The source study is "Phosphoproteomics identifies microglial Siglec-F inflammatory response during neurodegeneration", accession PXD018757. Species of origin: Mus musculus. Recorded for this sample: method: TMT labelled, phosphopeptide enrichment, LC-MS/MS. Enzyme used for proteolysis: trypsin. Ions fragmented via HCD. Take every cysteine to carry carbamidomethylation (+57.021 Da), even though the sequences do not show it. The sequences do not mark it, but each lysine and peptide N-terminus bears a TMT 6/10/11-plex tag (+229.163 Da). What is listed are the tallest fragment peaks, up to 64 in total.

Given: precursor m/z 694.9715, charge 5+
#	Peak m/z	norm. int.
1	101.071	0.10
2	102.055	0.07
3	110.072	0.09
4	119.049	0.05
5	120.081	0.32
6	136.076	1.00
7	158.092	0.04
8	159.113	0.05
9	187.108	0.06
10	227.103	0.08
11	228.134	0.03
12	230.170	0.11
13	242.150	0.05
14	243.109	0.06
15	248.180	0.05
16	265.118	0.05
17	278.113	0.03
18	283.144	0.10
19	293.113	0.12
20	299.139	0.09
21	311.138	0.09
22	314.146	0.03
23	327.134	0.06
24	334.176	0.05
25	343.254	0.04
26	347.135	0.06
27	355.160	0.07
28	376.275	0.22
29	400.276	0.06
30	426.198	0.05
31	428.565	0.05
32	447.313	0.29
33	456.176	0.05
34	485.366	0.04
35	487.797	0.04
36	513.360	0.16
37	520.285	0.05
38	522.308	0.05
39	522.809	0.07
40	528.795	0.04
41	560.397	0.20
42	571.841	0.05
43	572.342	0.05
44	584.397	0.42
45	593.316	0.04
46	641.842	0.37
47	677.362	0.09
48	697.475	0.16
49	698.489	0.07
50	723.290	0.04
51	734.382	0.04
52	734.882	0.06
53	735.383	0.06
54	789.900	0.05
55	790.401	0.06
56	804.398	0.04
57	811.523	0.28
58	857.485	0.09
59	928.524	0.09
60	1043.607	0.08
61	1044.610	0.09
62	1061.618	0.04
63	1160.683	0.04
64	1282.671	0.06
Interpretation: LGLALNYSVFYYEIQNAPEQACHLAK (99%)
Modifications: only the fixed ones
Calculated mass: 3469.8110 Da
Precursor error: +2.9 ppm
Share of listed intensity explained: 91%
Cleavages seen: 18 of 25
Protein's organism: Mus musculus
Observed mass: 3469.821 Da
Assignments: 101.071 is immonium Q; 102.055 is immonium E; 110.072 is immonium H; 120.081 is immonium F; 136.076 is immonium Y; 159.113 is int. SV-CO; 187.108 is int. SV; 227.103 is int. PE; 228.134 is int. LN; 230.170 is tag ion; 242.150 is int. IQ; 243.109 is int. QN; 265.118 is int. YE-CO; 278.113 is int. NY; 283.144 is int. FY-CO; 293.113 is int. YE; 299.139 is int. YY-CO; 311.138 is int. FY; 314.146 is int. QNA; 327.134 is int. YY; 334.176 is int. SVF; 343.254 is b1; 355.160 is int. PEQ; 376.275 is y1; 400.276 is b2; 426.198 is int. APEQ; 447.313 is y2; 456.176 is int. YYE; 485.366 is a3; 513.360 is b3; 520.285 is y7-NH3(2+); 528.795 is y7(2+); 560.397 is y3; 584.397 is b4; 593.316 is y8(2+); 641.842 is y9(2+); 677.362 is y10(2+); 697.475 is b5; 723.290 is int. PEQACH; 734.382 is y11(2+); 734.882 is y11(2+) iso1; 735.383 is y11(2+) iso2; 789.900 is y12-NH3(2+); 790.401 is y12-NH3(2+) iso1; 811.523 is b6; 857.485 is y5; 928.524 is y6; 1043.607 is b8-H2O; 1044.610 is b8-H2O iso1; 1061.618 is b8; 1160.683 is b9; 1282.671 is y9